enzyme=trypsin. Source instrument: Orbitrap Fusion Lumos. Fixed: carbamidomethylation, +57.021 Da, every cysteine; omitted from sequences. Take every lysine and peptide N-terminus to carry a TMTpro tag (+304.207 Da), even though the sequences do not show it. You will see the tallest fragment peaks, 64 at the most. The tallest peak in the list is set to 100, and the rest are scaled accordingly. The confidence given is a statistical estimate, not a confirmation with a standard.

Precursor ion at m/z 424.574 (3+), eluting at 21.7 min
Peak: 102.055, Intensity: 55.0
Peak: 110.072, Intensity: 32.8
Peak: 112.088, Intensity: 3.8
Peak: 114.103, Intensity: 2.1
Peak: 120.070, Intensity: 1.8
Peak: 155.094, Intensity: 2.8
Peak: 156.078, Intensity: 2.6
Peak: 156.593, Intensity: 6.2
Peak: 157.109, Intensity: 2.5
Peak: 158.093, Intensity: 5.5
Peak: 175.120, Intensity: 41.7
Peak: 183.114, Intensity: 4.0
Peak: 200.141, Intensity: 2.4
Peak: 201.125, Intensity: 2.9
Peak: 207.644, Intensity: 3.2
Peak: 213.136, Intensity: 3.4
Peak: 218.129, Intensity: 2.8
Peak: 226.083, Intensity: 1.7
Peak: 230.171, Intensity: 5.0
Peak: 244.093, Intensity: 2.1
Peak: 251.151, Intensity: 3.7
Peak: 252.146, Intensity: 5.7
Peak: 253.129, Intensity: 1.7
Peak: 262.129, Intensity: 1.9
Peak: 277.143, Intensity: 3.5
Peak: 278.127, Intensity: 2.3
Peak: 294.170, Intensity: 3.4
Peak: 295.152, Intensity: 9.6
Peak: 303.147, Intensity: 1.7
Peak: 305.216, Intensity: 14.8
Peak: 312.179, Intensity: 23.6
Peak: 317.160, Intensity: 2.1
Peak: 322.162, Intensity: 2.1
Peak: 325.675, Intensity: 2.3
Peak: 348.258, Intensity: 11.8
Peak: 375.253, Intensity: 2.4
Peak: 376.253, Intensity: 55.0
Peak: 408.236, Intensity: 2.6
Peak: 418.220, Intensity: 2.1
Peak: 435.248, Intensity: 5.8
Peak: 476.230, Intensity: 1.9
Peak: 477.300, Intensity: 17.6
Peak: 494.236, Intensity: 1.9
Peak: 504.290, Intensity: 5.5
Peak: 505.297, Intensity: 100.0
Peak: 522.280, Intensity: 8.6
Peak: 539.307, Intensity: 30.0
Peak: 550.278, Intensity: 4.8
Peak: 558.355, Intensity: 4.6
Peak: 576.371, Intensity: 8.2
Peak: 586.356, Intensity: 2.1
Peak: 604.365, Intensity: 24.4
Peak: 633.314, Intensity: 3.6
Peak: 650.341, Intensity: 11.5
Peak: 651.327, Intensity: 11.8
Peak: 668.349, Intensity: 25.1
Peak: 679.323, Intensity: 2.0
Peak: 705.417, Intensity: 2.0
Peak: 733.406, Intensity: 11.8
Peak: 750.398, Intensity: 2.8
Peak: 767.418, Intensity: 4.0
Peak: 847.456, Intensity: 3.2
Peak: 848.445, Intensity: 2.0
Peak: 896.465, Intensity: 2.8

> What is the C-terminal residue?
Arginine, R.

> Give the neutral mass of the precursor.
Neutral mass = 3 × (m/z − 1.00728) = 1270.700 Da.

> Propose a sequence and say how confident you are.
AEVENLHR - 0.99

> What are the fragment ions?
505.30 -> b2 | 376.25 -> b1 | 102.06 -> imm(E) | 175.12 -> y1 | 110.07 -> imm(H) | 539.31 -> y4 | 668.35 -> y5 | 604.37 -> b3 | 312.18 -> y2 | 477.30 -> a2 | 305.22 -> cleaved tag | 348.26 -> a1 | 651.33 -> y5-NH3 | 733.41 -> b4 | 650.34 -> y5-H2O | 295.15 -> y2-NH3 | 522.28 -> y4-NH3 | 576.37 -> a3 | 156.59 -> y2++ | 158.09 -> y1-NH3 | 767.42 -> y6 | 112.09 -> imm(R-NH3) | 251.15 -> internal LH | 294.17 -> y2-H2O | 213.14 -> y3++ | 847.46 -> b5 | 750.40 -> y6-NH3 | 896.47 -> y7 | 408.24 -> y3-NH3 | 157.11 -> y1-H2O | 325.68 -> y5-H2O++ | 244.09 -> internal EN | 586.36 -> b3-H2O | 705.42 -> a4 | 494.24 -> internal ENLH | 226.08 -> internal EN-H2O

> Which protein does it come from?
Myelin-oligodendrocyte glycoprotein (Mog, Q61885), residues 187 to 194.

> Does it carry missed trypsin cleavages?
Missed cleavages: none.

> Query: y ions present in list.
y1, y2, y3, y4, y5, y6 and y7.